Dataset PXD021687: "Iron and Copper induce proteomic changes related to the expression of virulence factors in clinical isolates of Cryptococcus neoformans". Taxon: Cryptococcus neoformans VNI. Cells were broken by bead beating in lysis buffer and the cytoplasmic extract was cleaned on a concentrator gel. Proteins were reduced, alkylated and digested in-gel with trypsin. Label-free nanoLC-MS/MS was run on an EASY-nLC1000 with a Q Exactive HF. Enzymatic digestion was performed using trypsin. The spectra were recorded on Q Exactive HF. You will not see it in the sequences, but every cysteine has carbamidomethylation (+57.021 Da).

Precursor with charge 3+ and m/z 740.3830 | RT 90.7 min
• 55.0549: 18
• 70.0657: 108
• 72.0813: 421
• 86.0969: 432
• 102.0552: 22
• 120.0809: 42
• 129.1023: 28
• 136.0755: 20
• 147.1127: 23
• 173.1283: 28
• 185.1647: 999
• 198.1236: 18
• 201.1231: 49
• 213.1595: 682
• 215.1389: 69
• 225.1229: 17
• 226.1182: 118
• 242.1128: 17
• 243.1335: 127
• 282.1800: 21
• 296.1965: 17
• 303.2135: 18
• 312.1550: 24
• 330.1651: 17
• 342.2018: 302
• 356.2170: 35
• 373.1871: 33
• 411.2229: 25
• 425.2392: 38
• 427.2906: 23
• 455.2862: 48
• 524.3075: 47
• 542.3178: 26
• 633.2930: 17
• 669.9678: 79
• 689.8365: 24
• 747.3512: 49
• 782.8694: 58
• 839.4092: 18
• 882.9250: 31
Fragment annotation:
* 185.1647 = a2
* 213.1595 = b2
* 86.0969 = imm L/I
* 72.0813 = imm V
* 342.2018 = b3
* 243.1335 = int LE
* 215.1389 = int LE-CO
* 782.8694 = y13++
* 201.1231 = int LS
* 747.3512 = y12++
* 455.2862 = b4
* 524.3075 = b5-H2O
* 120.0809 = imm F
* 356.2170 = int LEL
* 882.9250 = y15++
* 129.1023 = y1-H2O
* 173.1283 = int LS-CO
* 542.3178 = b5
* 689.8365 = y11++
* 312.1550 = int ELS-H2O
* 427.2906 = a4
* 147.1127 = y1
* 102.0552 = imm E
* 303.2135 = y2
* 839.4092 = y14++
* 225.1229 = int LE-H2O
* 330.1651 = int ELS
* 633.2930 = y10++
Sequence: VLELSLADLNNDQEQSFRK - 0.99
Modifications: none; Elemental formula: C95H155N27O34; Precursor mass error: +1.9 ppm; Share of listed intensity explained: 88%; Bond coverage: 10 of 18; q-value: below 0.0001; Protein's organism: Cryptococcus neoformans; Order not shown by the fragments: V1-L2, N10-F17